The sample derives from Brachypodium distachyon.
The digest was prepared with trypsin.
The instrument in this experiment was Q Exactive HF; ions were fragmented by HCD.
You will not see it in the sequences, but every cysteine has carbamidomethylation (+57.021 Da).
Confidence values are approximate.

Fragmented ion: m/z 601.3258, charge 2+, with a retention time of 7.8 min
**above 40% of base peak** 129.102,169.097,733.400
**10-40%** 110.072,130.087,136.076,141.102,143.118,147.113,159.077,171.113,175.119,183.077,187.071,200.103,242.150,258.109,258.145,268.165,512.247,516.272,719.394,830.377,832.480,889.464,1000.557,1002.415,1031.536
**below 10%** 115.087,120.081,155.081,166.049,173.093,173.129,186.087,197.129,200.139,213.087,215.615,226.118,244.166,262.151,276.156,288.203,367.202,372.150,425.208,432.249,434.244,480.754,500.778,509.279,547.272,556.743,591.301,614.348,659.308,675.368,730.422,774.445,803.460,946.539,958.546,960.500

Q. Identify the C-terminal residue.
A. Residue: lysine (K).

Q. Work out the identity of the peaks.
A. y1 +K at 147.113 | y2 +E at 276.156 | y4 +GV at 432.249 | y5 +D at 547.272 | y6 +K at 675.368 | y8 +DV at 889.464 | y9 +A at 960.500 | y9++ at 480.754 | y10 +A at 1031.536 | y10++ at 516.272 | b2 +GL at 171.113 | b3 +A at 242.150 | y1-H2O at 129.102 | y1-NH3 at 130.087 | y2-H2O at 258.145 | a2 at 143.118 | int AAD at 258.109

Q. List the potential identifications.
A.
#1 GLAADVKDGVEK [0.99]

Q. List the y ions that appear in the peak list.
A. y1, y2, y4, y5, y6, y8, y9 and y10.

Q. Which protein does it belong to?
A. Uncharacterized protein (LOC100825889, I1J1M8), residues 73 to 84.

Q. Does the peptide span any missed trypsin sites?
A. Number missed: 1, directly after K7.

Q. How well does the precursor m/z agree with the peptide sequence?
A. Against the calculated m/z of 601.3248, the error is +1.7 ppm.